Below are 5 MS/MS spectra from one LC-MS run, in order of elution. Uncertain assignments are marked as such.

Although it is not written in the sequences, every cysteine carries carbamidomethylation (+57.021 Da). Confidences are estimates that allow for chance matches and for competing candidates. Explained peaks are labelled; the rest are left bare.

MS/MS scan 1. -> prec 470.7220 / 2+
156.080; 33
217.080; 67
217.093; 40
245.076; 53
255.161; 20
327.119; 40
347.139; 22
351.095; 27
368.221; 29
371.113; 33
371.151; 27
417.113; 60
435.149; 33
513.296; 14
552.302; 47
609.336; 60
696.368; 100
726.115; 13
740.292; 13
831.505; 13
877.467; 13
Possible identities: no reliable match

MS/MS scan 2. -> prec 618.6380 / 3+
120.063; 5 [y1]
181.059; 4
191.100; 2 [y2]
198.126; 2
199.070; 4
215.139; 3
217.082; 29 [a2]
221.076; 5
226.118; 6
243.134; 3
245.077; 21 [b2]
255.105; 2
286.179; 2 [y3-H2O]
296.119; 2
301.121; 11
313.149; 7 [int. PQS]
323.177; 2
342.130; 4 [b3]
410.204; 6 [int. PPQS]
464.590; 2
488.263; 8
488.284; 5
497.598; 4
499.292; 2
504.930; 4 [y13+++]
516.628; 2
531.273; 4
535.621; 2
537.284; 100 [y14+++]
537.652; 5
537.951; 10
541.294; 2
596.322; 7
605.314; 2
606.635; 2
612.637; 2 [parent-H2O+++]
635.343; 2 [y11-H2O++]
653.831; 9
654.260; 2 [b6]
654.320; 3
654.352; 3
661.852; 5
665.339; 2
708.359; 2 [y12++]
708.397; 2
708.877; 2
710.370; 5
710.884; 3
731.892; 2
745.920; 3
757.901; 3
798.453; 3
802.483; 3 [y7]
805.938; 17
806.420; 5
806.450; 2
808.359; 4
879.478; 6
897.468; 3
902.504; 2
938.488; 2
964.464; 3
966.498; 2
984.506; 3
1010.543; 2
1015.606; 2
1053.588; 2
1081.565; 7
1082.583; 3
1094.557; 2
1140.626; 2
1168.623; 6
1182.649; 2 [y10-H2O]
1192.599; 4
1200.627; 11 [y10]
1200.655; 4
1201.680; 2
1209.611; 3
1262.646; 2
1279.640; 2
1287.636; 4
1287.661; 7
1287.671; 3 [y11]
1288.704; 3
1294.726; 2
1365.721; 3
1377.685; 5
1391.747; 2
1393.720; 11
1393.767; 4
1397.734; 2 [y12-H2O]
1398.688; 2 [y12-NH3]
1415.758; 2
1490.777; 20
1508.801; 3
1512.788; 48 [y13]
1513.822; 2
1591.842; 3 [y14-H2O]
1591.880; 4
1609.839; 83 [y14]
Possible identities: {"DEPPQSPWDRVKDLAT": "near certain, 99%"}
Elemental formula: C81H124N22O28
Share of listed intensity explained: 52%
Source protein: Apolipoprotein A-I (APOA1, P02647)
Location: 25-40
Residues the ladder does not order: D1-E2, P7-D9, R10-L14

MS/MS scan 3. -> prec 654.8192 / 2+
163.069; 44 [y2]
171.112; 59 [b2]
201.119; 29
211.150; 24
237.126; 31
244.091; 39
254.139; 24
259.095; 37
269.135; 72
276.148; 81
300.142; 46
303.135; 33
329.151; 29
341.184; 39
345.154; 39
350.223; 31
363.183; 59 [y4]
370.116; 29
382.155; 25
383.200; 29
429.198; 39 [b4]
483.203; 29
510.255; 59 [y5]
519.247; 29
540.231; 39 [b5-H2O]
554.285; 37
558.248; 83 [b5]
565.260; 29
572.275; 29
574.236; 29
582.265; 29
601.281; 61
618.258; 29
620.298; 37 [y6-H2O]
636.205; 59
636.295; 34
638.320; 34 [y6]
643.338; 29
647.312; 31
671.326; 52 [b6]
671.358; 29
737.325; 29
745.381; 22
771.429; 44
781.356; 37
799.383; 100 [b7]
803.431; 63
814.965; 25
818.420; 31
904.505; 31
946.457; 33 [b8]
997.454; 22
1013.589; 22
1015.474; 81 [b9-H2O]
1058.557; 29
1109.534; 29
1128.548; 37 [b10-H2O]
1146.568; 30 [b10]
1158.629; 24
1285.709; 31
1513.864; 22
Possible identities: {"GLEEELQFSLGS": "near certain, 99%"}
Elemental formula: C57H89N13O22
Share of listed intensity explained: 33%
Residues the ladder does not order: G1-L2, S9-L10, G11-S12

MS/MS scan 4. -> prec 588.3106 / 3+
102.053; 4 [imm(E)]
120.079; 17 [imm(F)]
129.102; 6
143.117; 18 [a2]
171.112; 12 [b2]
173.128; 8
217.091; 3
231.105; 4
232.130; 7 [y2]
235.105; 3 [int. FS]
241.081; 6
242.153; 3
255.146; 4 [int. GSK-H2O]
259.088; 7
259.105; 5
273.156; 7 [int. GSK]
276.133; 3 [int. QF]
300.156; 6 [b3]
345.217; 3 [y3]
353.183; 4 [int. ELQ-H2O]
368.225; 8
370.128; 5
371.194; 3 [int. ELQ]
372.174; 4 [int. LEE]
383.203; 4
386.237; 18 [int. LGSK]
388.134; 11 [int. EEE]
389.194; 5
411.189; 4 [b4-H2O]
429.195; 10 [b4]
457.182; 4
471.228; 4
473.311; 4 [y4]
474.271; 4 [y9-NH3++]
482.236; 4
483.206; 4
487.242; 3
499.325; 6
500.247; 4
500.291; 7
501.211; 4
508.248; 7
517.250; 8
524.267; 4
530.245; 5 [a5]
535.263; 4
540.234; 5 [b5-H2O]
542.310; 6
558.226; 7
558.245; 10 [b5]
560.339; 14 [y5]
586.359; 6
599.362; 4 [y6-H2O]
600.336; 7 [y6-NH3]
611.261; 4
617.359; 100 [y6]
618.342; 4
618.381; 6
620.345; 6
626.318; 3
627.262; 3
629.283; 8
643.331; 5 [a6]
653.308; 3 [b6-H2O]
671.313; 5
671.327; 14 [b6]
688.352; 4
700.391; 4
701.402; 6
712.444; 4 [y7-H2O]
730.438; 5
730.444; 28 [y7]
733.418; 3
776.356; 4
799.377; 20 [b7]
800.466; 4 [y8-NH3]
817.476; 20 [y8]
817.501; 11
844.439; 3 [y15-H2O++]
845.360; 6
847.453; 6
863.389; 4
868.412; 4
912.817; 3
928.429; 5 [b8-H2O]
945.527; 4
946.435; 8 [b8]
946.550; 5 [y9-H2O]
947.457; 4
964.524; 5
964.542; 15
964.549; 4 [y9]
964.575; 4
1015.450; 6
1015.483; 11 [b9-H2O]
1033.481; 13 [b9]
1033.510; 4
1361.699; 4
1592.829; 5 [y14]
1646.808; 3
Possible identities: {"GLEEELQFSLGSKINV": "near certain, 99%"}
Elemental formula: C78H127N19O27
Share of listed intensity explained: 60%
Residues the ladder does not order: G1-L2, N15-V16

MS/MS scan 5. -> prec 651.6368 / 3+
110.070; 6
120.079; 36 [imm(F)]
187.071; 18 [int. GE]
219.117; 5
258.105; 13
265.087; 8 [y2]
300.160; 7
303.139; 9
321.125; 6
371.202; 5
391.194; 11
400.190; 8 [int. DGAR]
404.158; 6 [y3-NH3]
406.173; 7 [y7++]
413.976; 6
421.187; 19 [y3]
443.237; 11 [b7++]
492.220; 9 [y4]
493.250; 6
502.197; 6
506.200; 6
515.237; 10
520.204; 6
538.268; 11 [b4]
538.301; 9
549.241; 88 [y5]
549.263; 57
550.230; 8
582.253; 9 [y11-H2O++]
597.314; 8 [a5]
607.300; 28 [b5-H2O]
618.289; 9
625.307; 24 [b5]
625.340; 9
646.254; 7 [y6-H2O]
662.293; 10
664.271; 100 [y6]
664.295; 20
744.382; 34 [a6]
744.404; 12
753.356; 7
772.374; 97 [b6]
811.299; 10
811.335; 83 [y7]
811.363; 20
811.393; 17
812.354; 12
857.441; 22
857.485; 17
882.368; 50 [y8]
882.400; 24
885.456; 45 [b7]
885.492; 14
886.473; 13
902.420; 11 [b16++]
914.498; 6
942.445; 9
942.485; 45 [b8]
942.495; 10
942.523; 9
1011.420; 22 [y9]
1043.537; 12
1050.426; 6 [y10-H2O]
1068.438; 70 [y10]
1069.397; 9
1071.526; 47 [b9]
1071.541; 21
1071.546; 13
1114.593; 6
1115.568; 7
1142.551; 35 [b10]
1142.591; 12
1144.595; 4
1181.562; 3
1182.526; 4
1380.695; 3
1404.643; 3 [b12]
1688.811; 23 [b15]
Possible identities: {"RSFFSFLGEAFDGARDM": "near certain, 99%"}
Elemental formula: C88H125N23O26S
Share of listed intensity explained: 65%
Residues the ladder does not order: R1-F4

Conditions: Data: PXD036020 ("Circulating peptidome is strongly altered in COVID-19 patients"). The sample was sourced from Homo sapiens. Undigested sample; no protease applied. Recorded on Q Exactive Plus.